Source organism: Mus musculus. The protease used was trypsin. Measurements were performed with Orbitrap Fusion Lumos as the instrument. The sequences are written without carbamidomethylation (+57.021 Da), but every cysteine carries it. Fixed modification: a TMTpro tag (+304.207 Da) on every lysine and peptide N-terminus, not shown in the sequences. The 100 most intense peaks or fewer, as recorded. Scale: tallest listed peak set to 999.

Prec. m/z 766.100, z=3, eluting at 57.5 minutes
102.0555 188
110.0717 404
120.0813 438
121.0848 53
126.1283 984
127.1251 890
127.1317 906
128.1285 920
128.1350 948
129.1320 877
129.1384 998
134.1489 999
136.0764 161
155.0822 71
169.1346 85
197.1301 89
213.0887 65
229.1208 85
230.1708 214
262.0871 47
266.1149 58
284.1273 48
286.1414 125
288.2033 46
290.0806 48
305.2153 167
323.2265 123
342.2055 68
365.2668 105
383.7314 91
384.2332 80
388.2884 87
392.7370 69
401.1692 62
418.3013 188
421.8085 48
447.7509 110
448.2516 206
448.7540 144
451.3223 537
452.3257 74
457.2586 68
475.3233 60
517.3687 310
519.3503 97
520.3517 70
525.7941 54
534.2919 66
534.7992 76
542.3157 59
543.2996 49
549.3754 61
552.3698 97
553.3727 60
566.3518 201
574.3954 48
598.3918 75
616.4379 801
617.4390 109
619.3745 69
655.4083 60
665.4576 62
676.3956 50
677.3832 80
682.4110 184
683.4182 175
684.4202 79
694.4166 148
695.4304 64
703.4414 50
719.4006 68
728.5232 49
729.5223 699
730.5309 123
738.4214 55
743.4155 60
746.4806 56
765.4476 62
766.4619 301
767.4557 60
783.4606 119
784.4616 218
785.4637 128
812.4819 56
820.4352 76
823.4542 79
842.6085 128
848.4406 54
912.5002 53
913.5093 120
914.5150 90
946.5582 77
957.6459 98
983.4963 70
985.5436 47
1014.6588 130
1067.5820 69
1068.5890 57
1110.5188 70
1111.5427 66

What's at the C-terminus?
K = lysine.

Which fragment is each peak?
102.06 (immonium E); 126.13 (tag reporter); 127.13 (tag reporter); 127.13 (tag reporter); 128.13 (tag reporter); 128.14 (tag reporter); 129.13 (tag reporter); 129.14 (tag reporter); 134.15 (tag reporter); 286.14 (internal IDG); 305.22 (whole tag); 342.21 (internal IID); 401.17 (internal DGLD); 418.30 (b1); 451.32 (y1); 452.33 (y1 iso1); 517.37 (b2); 566.35 (y2); 616.44 (b3); 617.44 (b3 iso1); 676.40 (y3-H2O); 677.38 (y3-NH3); 694.42 (y3); 729.52 (b4); 730.53 (b4 iso1); 823.45 (y4); 842.61 (b5); 957.65 (b6); 983.50 (y5); 1014.66 (b7)

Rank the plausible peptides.
LVVIIDGLDACEQDK (prob. 0.99)